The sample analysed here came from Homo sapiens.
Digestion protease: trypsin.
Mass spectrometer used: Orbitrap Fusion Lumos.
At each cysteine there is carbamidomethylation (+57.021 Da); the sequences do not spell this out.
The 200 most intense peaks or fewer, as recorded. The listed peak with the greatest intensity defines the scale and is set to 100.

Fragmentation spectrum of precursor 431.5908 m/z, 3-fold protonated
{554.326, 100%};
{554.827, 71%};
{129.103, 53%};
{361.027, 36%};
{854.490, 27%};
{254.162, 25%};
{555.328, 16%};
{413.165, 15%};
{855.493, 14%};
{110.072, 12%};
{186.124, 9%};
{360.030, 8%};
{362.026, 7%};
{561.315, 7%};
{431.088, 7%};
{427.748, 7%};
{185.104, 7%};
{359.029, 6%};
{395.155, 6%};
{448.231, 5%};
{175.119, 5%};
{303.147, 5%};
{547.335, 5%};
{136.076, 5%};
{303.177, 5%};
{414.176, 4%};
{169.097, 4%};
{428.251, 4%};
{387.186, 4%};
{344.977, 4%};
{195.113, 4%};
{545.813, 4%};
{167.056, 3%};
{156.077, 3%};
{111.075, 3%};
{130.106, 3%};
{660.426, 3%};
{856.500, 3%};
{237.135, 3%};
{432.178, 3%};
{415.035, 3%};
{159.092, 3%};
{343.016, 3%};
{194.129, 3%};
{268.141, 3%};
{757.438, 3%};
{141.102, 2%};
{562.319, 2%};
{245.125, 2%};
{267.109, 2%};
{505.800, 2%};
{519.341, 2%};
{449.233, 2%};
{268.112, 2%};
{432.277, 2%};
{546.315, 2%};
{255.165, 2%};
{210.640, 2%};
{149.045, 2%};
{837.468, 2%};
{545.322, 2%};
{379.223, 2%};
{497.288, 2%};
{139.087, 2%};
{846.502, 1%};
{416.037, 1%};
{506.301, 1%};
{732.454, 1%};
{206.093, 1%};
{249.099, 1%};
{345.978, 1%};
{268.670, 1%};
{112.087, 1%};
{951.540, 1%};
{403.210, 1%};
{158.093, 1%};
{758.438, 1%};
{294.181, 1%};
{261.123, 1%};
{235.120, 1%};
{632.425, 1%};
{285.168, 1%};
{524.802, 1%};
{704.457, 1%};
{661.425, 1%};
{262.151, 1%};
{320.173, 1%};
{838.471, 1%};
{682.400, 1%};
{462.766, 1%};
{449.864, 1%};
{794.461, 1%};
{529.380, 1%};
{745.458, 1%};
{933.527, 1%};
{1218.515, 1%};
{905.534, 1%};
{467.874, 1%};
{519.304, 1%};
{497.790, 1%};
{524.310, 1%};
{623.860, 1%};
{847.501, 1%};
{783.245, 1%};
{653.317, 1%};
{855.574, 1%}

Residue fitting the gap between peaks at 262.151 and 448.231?
Observed 186.080, residue mass 186.079, matched to tryptophan (W).

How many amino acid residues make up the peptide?
11 residues long.

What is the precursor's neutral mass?
1291.751 Da, calculated as (m/z − 1.00728) × 3.

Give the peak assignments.
175.119 → y1
262.151 → y2
448.231 → y3
561.315 → y4
757.438 → y6
379.223 → y6(2+)
854.490 → y7
427.748 → y7(2+)
505.800 → y8(2+)
554.326 → y9(2+)
186.124 → b2
268.670 → b5(2+)
732.454 → b7
158.093 → y1-17
245.125 → y2-17
837.468 → y7-17
497.288 → y8-17(2+)
545.322 → y9-18(2+)
545.813 → y9-17(2+)
169.097 → b2-17
519.304 → b5-17
704.457 → a7
195.113 → PP internal
254.162 → PR internal
294.181 → PPV internal
547.335 → PRPPV internal
112.087 → R-17 immonium
159.092 → W immonium
255.165 → PR internal 13C
428.251 → y7(2+) 13C
449.233 → y3 13C
497.790 → y8-17(2+) 13C
506.301 → y8(2+) 13C
546.315 → y9-17(2+) 13C
554.827 → y9(2+) 13C
555.328 → y9(2+) 13C2
562.319 → y4 13C
758.438 → y6 13C
838.471 → y7-17 13C
855.493 → y7 13C
856.500 → y7 13C2

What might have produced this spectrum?
GKPRPPVLWSR [0.99]

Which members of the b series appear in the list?
b2, b5 and b7.

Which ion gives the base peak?
m/z 554.326 = y9(2+); the last 9 residues (PRPPVLWSR), charge 2+.